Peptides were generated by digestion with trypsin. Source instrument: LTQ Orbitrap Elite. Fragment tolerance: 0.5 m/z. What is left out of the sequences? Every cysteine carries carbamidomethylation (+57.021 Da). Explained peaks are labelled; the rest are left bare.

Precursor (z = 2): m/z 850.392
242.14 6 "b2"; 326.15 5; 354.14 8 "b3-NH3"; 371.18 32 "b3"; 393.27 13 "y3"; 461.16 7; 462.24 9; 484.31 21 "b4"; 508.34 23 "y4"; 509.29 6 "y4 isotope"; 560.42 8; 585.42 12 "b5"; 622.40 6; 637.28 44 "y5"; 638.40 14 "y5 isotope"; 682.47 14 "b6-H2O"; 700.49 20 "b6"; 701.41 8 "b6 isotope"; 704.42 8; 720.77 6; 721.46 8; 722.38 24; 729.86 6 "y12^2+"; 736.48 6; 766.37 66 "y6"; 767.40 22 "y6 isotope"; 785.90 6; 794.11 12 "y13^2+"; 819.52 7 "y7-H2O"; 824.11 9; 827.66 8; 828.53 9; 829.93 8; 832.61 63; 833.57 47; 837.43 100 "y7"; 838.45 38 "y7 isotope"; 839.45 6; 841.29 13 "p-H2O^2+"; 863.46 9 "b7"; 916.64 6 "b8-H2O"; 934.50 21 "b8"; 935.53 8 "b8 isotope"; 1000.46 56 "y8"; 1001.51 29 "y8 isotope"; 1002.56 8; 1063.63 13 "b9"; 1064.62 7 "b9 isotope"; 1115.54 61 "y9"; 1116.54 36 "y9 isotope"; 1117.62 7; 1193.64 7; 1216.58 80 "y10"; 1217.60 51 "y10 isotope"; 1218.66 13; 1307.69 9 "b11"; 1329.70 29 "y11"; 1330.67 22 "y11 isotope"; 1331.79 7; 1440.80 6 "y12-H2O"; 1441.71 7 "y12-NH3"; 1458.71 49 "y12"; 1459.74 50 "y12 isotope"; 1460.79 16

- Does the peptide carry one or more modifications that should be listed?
  No, none.

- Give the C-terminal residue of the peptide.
  Arginine (R)

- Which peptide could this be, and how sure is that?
  LQELTDYAEEDFAR
Certainty: very high, 99%

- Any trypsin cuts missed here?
  Count: 0.

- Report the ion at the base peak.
  Ion y7 is the peak at m/z 837.43: the last 7 residues (AEEDFAR), charge 1+.

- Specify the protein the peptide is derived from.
  Uncharacterized protein (Tb10.61.0190, Q387Q6), residues 362 to 375.

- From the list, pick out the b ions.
  b2, b3, b4, b5, b6, b7, b8, b9 and b11.